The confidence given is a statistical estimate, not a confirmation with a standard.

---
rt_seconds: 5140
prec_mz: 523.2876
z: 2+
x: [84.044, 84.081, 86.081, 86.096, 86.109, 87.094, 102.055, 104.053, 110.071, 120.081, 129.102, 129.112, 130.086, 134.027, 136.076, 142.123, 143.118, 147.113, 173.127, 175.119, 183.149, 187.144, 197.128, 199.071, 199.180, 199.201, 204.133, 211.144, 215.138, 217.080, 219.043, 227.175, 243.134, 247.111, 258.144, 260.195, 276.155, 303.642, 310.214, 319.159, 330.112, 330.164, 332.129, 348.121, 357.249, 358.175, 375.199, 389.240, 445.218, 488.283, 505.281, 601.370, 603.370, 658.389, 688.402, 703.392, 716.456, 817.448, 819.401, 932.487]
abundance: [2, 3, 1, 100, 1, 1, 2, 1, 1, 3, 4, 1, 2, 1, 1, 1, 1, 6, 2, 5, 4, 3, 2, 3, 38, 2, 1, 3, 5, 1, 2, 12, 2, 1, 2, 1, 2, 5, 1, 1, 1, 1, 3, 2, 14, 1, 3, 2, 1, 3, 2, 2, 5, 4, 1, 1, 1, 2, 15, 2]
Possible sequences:
1. LLAQDNMIK	strong
Mass error: -3.0 ppm
Intensity explained: 63%
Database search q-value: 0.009
Species: Caenorhabditis elegans
Stretches of unproven order: A3-D5, N6-M7
Identified fragments:
84.044 Q-NH3 immonium
84.081 K-NH3 immonium
86.096 L/I immonium
104.053 M immonium
129.102 y1-H2O
130.086 y1-NH3
147.113 y1
199.180 a2
227.175 b2
260.195 y2
505.281 y4
819.401 y7
932.487 y8

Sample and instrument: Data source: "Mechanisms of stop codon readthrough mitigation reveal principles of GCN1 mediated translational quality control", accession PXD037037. The study covers Caenorhabditis elegans and Homo sapiens. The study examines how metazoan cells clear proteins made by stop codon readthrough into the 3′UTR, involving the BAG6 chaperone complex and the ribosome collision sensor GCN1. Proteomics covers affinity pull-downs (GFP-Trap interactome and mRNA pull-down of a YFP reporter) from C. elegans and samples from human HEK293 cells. Proteolysis: trypsin. For these measurements the instrument was Q Exactive HF and fragmentation was done by HCD.